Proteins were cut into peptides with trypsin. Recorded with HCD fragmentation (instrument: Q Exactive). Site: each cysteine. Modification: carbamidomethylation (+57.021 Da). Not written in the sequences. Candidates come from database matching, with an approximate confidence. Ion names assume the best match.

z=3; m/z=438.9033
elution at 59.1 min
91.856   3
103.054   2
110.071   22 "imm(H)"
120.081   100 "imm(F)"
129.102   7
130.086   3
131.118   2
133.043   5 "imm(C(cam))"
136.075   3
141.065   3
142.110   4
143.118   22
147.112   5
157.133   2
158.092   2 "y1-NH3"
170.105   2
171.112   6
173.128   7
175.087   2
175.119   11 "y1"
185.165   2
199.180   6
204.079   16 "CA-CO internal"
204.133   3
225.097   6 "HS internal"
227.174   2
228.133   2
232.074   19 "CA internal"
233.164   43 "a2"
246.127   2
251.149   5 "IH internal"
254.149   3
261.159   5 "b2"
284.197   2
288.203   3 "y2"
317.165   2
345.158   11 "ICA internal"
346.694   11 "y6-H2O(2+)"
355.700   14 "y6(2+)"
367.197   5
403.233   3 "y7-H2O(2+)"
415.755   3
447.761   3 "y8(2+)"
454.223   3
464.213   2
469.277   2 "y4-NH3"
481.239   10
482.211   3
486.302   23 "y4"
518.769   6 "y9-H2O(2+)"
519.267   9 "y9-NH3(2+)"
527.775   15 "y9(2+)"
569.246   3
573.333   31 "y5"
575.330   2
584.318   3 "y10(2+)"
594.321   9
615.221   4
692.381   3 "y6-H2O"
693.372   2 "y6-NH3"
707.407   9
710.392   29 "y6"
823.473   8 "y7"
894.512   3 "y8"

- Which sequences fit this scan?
  * FICAIHSPTLR (prob. 0.99)

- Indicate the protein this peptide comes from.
  Heat shock protein homolog SSE1 (SSE1, P32589), residues 378 to 388; number of other genes with the same peptide: 1.

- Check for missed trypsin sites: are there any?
  Missed sites: 0.

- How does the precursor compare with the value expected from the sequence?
  -2.5 ppm, based on a calculated m/z of 438.9044.

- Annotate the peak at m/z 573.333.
  The m/z 573.333 peak is y5, meaning the last 5 residues (SPTLR), charge 1+.